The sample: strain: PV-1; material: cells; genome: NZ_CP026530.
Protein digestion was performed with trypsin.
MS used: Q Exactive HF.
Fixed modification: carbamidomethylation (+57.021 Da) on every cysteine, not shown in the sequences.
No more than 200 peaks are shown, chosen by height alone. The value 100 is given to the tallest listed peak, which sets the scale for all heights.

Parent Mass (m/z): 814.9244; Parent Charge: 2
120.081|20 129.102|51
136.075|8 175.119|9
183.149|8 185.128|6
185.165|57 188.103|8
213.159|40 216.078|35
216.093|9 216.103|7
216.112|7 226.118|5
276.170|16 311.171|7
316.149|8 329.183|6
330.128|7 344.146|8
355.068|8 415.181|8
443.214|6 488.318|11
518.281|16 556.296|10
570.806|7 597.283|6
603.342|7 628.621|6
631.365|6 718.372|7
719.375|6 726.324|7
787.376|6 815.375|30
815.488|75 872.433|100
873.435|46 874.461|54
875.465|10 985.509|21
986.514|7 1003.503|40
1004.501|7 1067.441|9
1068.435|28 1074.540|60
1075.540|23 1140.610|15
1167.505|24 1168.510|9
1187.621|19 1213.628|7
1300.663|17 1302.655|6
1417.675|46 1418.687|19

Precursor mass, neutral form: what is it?
Take the m/z, subtract 1.00728, multiply what remains by 2, and you get 1627.834 Da.

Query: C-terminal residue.
Arginine (R).

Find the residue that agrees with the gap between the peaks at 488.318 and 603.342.
The separation is 115.024, consistent with aspartate (D) at residue mass 115.027.

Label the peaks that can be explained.
y1+ +R 175.119
y4+ +SIL 488.318
y5+ +D 603.342
y6+ +D 718.372
y8+ +GV 874.461
y9+ +E 1003.503
y10+ +A 1074.540
y11+ +L 1187.621
y12+ +D 1302.655
b2+ +IV 213.159
a2+ 185.165
internal DSI 316.149
internal VDD 330.128
y6+ M+1 719.375
y8+ M+1 875.465
y9+ M+1 1004.501
y10+ M+1 1075.540

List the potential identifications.
1. IVNDLAEGVDDSILR (0.99)